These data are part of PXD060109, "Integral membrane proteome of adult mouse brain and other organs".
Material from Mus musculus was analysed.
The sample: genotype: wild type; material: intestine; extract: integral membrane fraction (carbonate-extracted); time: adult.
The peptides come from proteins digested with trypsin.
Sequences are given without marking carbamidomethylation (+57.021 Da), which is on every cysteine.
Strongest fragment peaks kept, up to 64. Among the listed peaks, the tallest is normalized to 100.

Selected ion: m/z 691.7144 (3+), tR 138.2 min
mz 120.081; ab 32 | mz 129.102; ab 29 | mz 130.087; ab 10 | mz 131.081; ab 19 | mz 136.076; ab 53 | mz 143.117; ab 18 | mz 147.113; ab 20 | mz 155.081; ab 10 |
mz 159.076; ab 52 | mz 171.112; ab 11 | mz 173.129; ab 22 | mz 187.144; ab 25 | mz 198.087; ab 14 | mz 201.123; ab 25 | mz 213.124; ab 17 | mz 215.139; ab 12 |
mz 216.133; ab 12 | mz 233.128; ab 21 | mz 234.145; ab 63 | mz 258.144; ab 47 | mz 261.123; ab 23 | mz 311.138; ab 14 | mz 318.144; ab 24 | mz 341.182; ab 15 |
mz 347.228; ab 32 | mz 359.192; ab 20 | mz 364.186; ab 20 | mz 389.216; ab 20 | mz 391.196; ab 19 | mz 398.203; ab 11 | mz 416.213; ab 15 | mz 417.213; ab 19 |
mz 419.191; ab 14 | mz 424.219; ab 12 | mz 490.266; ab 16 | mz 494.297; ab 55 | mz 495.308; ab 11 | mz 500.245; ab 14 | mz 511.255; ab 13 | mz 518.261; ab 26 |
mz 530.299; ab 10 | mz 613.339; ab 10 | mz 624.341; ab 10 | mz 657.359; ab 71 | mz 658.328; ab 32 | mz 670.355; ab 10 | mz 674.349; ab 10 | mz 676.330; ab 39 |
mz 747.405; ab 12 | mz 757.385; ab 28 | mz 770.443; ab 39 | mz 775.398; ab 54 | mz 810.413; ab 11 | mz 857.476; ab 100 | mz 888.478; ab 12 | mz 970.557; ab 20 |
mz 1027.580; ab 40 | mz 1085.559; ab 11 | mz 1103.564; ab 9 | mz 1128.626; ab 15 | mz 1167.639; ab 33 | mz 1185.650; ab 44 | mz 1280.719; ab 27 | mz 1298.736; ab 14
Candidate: TGVTGPYVLGTGLSLYFLSK, very high
Modified residues: none
Molecular formula: C98H153N21O28
Monoisotopic mass: 2072.1194 Da
Mass error: +1.0 ppm
Species: Mus musculus
Residues whose order the peaks leave open: T1-G2, P6-Y7
Interpreted peaks: [(147.113, "y1"), (234.145, "y2"), (347.228, "y3"), (494.297, "y4"), (657.359, "y5"), (770.443, "y6"), (857.476, "y7"), (970.557, "y8"), (1027.580, "y9"), (1128.626, "y10"), (1185.650, "y11"), (1298.736, "y12"), (159.076, "b2"), (258.144, "b3"), (359.192, "b4"), (416.213, "b5"), (676.330, "b7"), (775.398, "b8"), (888.478, "b9"), (1103.564, "b12"), (129.102, "y1-18"), (130.087, "y1-17"), (216.133, "y2-18"), (1167.639, "y11-18"), (1280.719, "y12-18"), (341.182, "b4-18"), (398.203, "b5-18"), (757.385, "b8-18"), (1085.559, "b12-18"), (131.081, "a2"), (747.405, "a8"), (143.117, "LG-28 internal"), (155.081, "GP internal"), (171.112, "LG internal"), (173.129, "VT-28 internal"), (201.123, "VT internal"), (233.128, "PY-28 internal"), (261.123, "PY internal"), (311.138, "YF internal"), (318.144, "GPY internal"), (364.186, "SLY internal"), (417.213, "GPYV internal"), (419.191, "TGPY internal"), (424.219, "LYF internal"), (511.255, "SLYF internal"), (530.299, "PYVLG internal"), (120.081, "immonium F"), (136.076, "immonium Y")]